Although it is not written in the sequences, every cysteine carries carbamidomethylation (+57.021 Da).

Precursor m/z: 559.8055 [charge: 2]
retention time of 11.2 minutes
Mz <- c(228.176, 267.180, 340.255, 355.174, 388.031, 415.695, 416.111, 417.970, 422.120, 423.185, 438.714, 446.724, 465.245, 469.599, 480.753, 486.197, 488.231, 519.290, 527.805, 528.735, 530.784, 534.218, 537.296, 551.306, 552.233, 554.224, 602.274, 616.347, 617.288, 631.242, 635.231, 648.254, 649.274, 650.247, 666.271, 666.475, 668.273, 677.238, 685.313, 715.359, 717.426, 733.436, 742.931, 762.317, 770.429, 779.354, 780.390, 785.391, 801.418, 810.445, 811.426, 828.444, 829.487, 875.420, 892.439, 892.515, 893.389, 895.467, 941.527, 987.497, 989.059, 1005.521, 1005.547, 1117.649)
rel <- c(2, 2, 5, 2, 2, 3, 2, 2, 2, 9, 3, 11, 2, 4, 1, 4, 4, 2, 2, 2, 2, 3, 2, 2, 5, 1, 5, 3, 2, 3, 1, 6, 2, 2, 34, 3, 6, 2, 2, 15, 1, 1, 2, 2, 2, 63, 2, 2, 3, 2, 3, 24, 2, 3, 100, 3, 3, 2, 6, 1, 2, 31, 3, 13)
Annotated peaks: 423.185: y3 +M[Oxidation]EK; 552.233: y4 +E; 666.271: y5 +N; 779.354: y6 +L; 892.439: y7 +L; 446.724: y7++; 1005.521: y8 +L; 340.255: b3 +ILL; 488.231: y4-CH4SO; 534.218: y4-H2O; 602.274: y5-CH4SO; 648.254: y5-H2O; 715.359: y6-CH4SO; 828.444: y7-CH4SO; 875.420: y7-NH3; 941.527: y8-CH4SO; 527.805: precursor-CH4SO++
First choice: ILLLNEM[Oxidation]EK (prob. 0.99)
Calculated monoisotopic mass: 1117.6053 Da
Precursor mass error: -7.9 ppm
Intensity explained: 74%
Protein match: Glycogen debranching enzyme (AGL, P35573)
Location: 9-17
Residues whose order the peaks leave open: M7-K9

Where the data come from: This one is from Homo sapiens. Cleavage enzyme: trypsin. Instrument used: timsTOF Pro. Fragmentation used: CID.